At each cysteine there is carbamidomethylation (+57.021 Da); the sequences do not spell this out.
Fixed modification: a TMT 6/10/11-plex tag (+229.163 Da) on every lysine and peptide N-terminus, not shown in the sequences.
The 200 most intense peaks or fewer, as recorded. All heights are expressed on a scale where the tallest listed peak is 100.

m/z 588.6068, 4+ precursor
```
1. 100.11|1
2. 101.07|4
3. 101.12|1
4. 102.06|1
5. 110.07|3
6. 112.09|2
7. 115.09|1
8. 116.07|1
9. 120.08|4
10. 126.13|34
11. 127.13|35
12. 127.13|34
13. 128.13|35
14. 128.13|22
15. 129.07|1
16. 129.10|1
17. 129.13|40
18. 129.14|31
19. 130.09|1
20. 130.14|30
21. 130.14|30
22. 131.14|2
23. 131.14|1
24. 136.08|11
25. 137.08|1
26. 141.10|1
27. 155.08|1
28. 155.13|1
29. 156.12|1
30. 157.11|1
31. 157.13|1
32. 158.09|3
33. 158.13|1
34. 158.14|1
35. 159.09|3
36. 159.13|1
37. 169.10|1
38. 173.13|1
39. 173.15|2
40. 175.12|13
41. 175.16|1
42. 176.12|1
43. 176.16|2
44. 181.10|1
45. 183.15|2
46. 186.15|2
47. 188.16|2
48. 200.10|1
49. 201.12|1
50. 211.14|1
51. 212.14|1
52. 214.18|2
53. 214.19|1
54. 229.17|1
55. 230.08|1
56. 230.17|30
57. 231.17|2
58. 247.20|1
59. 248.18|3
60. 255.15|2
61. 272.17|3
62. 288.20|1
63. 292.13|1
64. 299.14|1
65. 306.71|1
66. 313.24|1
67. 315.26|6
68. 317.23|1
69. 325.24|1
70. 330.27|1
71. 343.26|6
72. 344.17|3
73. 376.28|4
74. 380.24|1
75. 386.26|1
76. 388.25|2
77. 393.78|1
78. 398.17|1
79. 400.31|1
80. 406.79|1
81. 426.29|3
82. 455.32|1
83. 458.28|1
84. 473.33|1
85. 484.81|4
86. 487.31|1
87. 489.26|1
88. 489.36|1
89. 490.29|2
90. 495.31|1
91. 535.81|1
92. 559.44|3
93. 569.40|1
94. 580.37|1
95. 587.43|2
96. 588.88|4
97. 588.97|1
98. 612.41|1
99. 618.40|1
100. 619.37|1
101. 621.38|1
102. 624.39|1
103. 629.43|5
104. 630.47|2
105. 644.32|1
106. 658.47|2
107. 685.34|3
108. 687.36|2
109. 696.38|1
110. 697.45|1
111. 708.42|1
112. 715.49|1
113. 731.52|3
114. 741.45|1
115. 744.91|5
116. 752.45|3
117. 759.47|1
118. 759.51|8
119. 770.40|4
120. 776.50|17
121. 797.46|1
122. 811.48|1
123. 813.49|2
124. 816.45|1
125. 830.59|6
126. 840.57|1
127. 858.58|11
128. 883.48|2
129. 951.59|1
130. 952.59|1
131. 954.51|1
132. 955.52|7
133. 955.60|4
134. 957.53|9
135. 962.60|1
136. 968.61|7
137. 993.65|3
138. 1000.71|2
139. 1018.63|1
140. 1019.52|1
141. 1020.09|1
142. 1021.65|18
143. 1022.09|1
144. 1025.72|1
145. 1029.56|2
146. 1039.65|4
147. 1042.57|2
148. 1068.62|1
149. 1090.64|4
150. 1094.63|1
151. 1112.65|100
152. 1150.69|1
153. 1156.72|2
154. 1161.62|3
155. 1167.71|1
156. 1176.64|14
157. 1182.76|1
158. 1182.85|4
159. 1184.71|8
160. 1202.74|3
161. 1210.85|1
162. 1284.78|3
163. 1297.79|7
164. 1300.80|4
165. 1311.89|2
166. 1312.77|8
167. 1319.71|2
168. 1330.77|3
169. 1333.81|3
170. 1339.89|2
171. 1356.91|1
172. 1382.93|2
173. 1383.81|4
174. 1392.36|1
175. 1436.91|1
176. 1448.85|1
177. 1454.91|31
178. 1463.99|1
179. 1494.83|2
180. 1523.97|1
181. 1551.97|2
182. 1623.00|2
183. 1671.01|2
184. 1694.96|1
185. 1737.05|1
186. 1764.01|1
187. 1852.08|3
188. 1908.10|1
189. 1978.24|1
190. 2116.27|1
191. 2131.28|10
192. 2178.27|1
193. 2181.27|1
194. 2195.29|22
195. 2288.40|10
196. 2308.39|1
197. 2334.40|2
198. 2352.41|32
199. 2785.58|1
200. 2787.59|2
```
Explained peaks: 175.12 = y1, 272.17 = y2, 629.43 = y3, 968.61 = y6, 484.81 = y6(2+), 1039.65 = y7, 1167.71 = y8, 1330.77 = y9, 658.47 = b2, 759.51 = b3, 858.58 = b4, 1021.65 = b5, 1184.71 = b6, 1312.77 = b7, 1383.81 = b8, 157.11 = y1-18, 158.09 = y1-17, 255.15 = y2-17, 612.41 = y3-17, 306.71 = y3-17(2+), 741.45 = y4-17, 951.59 = y6-17, 1150.69 = y8-17, 840.57 = b4-18, 559.44 = a1, 630.47 = a2, 731.52 = a3, 830.59 = a4, 993.65 = a5, 1156.72 = a6, 1284.78 = a7, 697.45 = internal-PLEK, 101.07 = Imm-Q, 102.06 = Imm-E, 112.09 = Imm-R-17, 136.08 = Imm-Y, 230.17 = cleaved tag, 126.13 = tag reporter, 127.13 = tag reporter, 127.13 = tag reporter, 128.13 = tag reporter, 128.13 = tag reporter, 129.13 = tag reporter, 129.14 = tag reporter, 130.14 = tag reporter, 130.14 = tag reporter, 131.14 = tag reporter, 131.14 = tag reporter, 137.08 = Imm-Y+i, 176.12 = y1+i, 231.17 = cleaved tag+i, 952.59 = y6-17+i
Candidate peptides:
1. KATVYYQAPLEKPR (confidence 0.99)
Modified residues: only the fixed ones; Monoisotopic mass: 2350.3981 Da; Precursor error: -0.0 ppm; Bond coverage: 10 of 13; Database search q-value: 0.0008; Protein: ATPase family AAA domain-containing protein 2 (ATAD2, Q6PL18); Species: Homo sapiens; Observed mass: 2350.398 Da; Order not shown by the fragments: K1-A2, P9-E11

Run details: This one is from Homo sapiens. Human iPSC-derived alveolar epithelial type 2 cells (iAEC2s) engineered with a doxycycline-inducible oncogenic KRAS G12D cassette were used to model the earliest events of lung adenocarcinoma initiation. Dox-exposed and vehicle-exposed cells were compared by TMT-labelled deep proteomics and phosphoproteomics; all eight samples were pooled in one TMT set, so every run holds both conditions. Sample details: strain: iPSC line with NKX2-1 GFP and SFTPC tdTomato reporters; material: iPSC-derived alveolar epithelial type 2 cells; genotype: doxycycline-inducible KRAS G12D in AAVS1; extract: whole proteome; tmt mix: doxycycline vs vehicle. Enzyme: trypsin. Spectra were acquired on Q Exactive HF-X. The software merged each recognised isotope cluster into one peak at charge 1.